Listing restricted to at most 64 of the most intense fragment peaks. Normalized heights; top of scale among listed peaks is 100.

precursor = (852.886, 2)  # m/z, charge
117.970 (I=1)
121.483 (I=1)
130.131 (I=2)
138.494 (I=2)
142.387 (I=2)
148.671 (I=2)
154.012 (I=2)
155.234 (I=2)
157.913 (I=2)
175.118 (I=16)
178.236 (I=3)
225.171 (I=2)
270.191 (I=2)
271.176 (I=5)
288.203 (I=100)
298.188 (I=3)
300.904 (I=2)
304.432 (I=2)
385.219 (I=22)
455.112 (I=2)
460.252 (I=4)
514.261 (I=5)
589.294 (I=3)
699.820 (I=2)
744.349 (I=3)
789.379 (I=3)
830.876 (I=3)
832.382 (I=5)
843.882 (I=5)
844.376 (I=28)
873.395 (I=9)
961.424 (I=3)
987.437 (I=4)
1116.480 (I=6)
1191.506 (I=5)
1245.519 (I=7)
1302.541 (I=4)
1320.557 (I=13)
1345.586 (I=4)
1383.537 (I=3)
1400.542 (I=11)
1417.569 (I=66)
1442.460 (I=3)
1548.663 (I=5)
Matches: {"RLDETEENEEGDIR": "confident, 99%"}
Modified residues: none | Elemental formula: C67H109N21O31 | Calculated monoisotopic mass: 1703.7598 Da | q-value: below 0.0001 | Neutral mass: 1703.757 Da | Order not fixed by the main ion series: T5-E6
Fragment assignments:
y1	175.118
b2	270.191
y2-NH3	271.176
y2	288.203
b3	385.219
y4	460.252
b4	514.261
y5	589.294
b6	744.349
y7	832.382
precursor-H2O(2+)	843.882
precursor-NH3(2+)	844.376
b7	873.395
y8	961.424
b8	987.437
b9	1116.480
y10	1191.506
b10	1245.519
b11	1302.541
y11	1320.557
b12-NH3	1400.542
b12	1417.569
y13	1548.663

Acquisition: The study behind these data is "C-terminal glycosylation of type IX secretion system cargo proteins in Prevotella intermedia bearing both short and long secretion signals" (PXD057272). Species sampled: Prevotella intermedia ATCC 25611 = DSM 20706. Sample conditions: strain: ATCC 25611; medium: brain-heart infusion and tryptic soy broth with hemin, vitamin K and cysteine; time: 24 h growth. Peptides were produced with trypsin as the protease. The instrument in this experiment was Orbitrap Fusion Lumos.